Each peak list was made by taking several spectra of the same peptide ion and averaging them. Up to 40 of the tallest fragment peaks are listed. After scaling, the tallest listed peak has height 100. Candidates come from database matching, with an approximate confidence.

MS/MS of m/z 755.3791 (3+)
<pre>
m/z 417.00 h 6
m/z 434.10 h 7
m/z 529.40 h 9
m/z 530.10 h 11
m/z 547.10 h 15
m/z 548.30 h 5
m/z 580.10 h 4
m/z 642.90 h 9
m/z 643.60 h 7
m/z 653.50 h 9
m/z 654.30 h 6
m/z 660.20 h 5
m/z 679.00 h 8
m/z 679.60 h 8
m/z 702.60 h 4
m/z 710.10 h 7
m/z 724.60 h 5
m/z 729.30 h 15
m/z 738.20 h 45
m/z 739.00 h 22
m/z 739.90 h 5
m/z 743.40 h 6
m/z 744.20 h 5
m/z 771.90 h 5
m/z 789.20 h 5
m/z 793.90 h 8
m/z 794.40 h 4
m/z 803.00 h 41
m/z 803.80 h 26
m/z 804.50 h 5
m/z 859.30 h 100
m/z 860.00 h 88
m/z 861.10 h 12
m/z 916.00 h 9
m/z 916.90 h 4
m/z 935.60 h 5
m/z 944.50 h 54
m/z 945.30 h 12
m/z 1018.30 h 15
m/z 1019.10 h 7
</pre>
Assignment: DNFGIIEGLM[Oxidation]TTVHATTATQK 0.99
Explained intensity: 52% | From protein: Glyceraldehyde-3-phosphate dehydrogenase A (gapA, P0A9B2) | Location: 164-184 | Taxon: Escherichia coli
Explained peaks: 859.30 (y16^2 or b16^2), 944.50 (y18^2), 738.20 (y14^2), 803.00 (y15^2), 1018.30 (y19^2), 547.10 (b5), 916.00 (y17^2), 653.50 (y12^2), 529.40 (y10^2), 434.10 (b4), 710.10 (y13^2), 660.20 (b6), 789.20 (b7), 580.10 (y11^2)

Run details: Source species: Escherichia coli. Peptide fragmentation: CID. The fragment scans are low resolution (about ±0.5 m/z).